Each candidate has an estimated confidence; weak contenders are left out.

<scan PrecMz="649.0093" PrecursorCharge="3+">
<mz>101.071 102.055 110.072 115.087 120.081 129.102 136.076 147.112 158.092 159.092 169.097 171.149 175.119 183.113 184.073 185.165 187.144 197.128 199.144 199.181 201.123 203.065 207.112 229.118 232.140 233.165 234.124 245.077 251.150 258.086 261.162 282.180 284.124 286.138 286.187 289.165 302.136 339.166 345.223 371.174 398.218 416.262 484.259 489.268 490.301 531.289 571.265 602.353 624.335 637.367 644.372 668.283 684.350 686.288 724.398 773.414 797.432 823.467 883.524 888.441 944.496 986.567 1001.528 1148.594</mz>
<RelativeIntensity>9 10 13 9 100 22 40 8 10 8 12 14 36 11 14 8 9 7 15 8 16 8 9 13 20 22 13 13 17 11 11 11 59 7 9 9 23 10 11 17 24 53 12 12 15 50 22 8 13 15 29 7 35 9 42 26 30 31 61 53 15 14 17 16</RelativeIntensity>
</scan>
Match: KNAPC[+57.0215]IIFIDEIDAIGR
Conf.: 99%
Lower-ranked matches: none close
Mods: carbamidomethylation on C5
Elemental formula: C86H141N23O26S
Precursor mass error: -4.0 ppm
Share of listed intensity explained: 53%
Bonds covered: 12 of 16
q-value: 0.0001
Order not shown by the fragments: K1-C5
Annotated peaks:
175.119 → y(1)
232.140 → y(2)
345.223 → y(3)
416.262 → y(4)
531.289 → y(5)
644.372 → y(6)
773.414 → y(7)
888.441 → y(8)
1001.528 → y(9)
1148.594 → y(10)
571.265 → b(5)
286.138 → b(5)++
684.350 → b(6)
797.432 → b(7)
944.496 → b(8)
158.092 → y(1)-NH3
286.187 → a(3)
169.097 → internal AP
201.123 → internal ID-CO
229.118 → internal ID
233.165 → internal IF-CO
245.077 → internal DE
261.162 → internal IF
371.174 → internal PC[+57.0215]I
484.259 → internal PC[+57.0215]II
489.268 → internal IFID
102.055 → imm(E)
120.081 → imm(F)

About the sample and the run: The biological material was derived from Neurospora crassa. Conditions of this sample: strain: FGSC 2489; genotype: wild type; medium: Vogel's salts, pre-grown on 2% sucrose; treatment: glucomannodextrins; dose: 2 mM; time: 2 minute. Digestion was done with trypsin. The instrument used was Q Exactive.